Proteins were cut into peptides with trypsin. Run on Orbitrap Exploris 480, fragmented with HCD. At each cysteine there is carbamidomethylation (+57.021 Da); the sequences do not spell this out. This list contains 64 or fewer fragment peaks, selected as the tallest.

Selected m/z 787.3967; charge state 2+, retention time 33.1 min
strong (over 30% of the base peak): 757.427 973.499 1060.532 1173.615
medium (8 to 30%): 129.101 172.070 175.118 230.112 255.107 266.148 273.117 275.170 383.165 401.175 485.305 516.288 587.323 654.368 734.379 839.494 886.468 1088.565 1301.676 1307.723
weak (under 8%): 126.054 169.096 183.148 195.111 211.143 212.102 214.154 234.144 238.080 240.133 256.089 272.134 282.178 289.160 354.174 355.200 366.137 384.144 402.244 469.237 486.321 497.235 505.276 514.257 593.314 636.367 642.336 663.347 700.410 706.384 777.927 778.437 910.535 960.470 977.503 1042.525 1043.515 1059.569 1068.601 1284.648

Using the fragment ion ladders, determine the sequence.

Precursor at m/z 787.3967 and 2+, hence neutral mass 1572.779 Da.

y ions, from the C-terminus, starting at water plus a proton (19.018):
y1 175.118: +156.100 = R
y2 289.160: +114.042 = N
y3 402.244: +113.084 = L/I
y4 516.288: +114.044 = N
y5 587.323: +71.035 = A
y6 700.410: +113.087 = L/I
y7 757.427: +57.017 = G
y8 886.468: +129.041 = E
y9 973.499: +87.031 = S
y10 1060.532: +87.033 = S
y11 1173.615: +113.083 = L/I
y12 1301.676: +128.061 = Q
Mass difference, last y ion to MH+: 272.11 = a stretch of undetermined residues

The b-ion series, read from the N-terminus, with a start of 1.007 (one proton):
b2 172.070: +171.063 = possibly G + N
b3 273.117: +101.047 = T
b4 401.175: +128.058 = Q
b5 514.257: +113.082 = L/I

Putting the steps together: [171.063 Da]TQLSSEGLANLNR. This is not a full sequence. L is written for L/I.

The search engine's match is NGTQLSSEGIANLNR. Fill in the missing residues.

The gap of 171.063 is NG, calculated 171.064.
The whole peptide comes to 1572.786 Da, against 1572.779 measured.

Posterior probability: 99%
Explained peaks: 1060.532: y_10; 1173.615: y_11; 973.499: y_9; 757.427: y_7; 255.107: b_3-H2O; 587.323: y_5; 886.468: y_8; 1301.676: y_12; 383.165: b_4-H2O; 172.070: b_2; 273.117: b_3; 230.112: int TQ; 401.175: b_4; 516.288: y_4; 175.118: y_1; 272.134: y_2-NH3; 1284.648: y_12-NH3; 1042.525: y_10-H2O; 402.244: y_3; 289.160: y_2; 642.336: y_12-H2O++; 256.089: b_3-NH3; 1043.515: y_10-NH3; 700.410: y_6; 212.102: int TQ-H2O; 514.257: b_5; 497.235: b_5-NH3